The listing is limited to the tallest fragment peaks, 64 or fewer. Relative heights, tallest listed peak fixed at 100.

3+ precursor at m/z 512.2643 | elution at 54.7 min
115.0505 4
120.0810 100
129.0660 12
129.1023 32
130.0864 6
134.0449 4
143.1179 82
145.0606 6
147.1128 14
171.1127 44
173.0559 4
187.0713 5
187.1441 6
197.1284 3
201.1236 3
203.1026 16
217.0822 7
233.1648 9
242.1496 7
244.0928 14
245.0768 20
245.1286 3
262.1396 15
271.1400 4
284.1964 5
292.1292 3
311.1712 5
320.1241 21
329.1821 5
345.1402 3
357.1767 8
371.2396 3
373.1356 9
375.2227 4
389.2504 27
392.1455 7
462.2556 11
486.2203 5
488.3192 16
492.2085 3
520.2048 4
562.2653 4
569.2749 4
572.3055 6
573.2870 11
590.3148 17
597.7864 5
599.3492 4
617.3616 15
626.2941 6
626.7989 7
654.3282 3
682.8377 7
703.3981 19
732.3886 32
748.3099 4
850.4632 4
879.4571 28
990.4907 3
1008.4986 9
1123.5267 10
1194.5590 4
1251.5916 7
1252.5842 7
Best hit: GLIGADEFDEVK[GG]K
Match probability: 0.99
Modifications: a diglycine remnant of ubiquitin on K12 | Formula: C67H107N17O24 | Calculated monoisotopic mass: 1533.7675 Da | Precursor error: +2.3 ppm | Explained intensity: 73% | Observed mass: 1533.771 Da | Termini: one end was not made by the enzyme | Order taken from the database: G1-L2
Identified fragments:
120.0810 immonium F
143.1179 a(2)
171.1127 b(2)
732.3886 y(5)
129.1023 y(1)-18
879.4571 y(6)
389.2504 y(2)
245.0768 int(DE)
488.3192 y(3)
617.3616 y(4)
244.0928 int(GAD)
147.1128 y(1)
129.0660 int(GA)
1123.5267 y(8)
373.1356 int(GADE)
1008.4986 y(7)
357.1767 int(IGAD)
626.7989 y(10)^2+ isotope
242.1496 int(IGA)
682.8377 y(11)^2+
1252.5842 y(10) isotope
1251.5916 y(10)
217.0822 int(DE-28)
392.1455 int(DEF)
130.0864 y(1)-17
626.2941 y(10)^2+
284.1964 b(3)
597.7864 y(9)^2+
187.0713 int(AD)
1194.5590 y(9)
599.3492 y(4)-18
562.2653 y(8)^2+
371.2396 y(2)-18
990.4907 y(7)-18

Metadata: Origin (species): Caenorhabditis elegans. Experimental condition: material: whole worms; genotype: wild type; time: day 5 of adulthood; extract: diGly (K-ε-GG) peptide enrichment; treatment: rpn-6 RNAi. Proteolysis was carried out with trypsin. Acquisition details: instrument Q Exactive HF, fragmentation HCD.